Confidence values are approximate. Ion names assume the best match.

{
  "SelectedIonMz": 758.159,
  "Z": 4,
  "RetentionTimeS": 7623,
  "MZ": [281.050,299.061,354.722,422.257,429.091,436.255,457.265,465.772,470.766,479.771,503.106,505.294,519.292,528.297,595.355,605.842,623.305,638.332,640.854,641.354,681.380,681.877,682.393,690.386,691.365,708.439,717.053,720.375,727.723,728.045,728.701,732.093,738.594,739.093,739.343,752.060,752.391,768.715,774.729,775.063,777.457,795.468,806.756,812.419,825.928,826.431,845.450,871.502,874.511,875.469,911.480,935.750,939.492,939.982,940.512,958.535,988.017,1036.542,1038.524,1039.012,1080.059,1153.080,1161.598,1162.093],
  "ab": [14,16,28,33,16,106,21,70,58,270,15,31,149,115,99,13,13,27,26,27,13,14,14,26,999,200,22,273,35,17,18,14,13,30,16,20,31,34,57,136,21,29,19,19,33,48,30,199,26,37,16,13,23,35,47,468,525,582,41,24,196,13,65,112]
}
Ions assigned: 638.33 is y10^2; 752.39 is y12^2; 825.93 is y13^2; 875.47 is y14^2; 939.49 is y16^2; 988.02 is y17^2; 1036.54 is y18^2; 691.37 is y18^3; 1080.06 is y19^2; 720.38 is y19^3; 1161.60 is y20^2; 774.73 is y20^3; 812.42 is y21^3; 845.45 is y22^3; 595.36 is b5; 708.44 is b6; 354.72 is b6^2; 871.50 is b7; 436.26 is b7^2; 958.54 is b8; 479.77 is b8^2; 528.30 is b9^2; 640.85 is b12^2; 690.39 is b13^2; 1153.08 is y20-NH3^2; 470.77 is b8-H2O^2; 519.29 is b9-H2O^2; 681.38 is b13-H2O^2; 681.88 is b13-NH3^2; 641.35 is b12^2+i; 775.06 is y20^3+i; 826.43 is y13^2+i; 1162.09 is y20^2+i
Proposed peptide: LREPVLYSPPGAVFVEPNRNEYLELK (strong)
Share of listed intensity explained: 87%; Bonds covered: 11 of 25; Protein: SLIT and NTRK-like protein 5 (Slitrk5, Q810B7); Measured neutral mass: 3028.607 Da

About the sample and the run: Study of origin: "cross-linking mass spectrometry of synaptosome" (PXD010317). Species: Mus musculus. Sample conditions: run type: fraction series; strain: C57BL/6; material: hippocampus; extract: synaptosome fraction; treatment: DSSO cross-linking; fraction: SCX fraction 18. Proteins were subjected to digestion with trypsin. Instrument used: LTQ Orbitrap Elite. Fragmentation used: CID.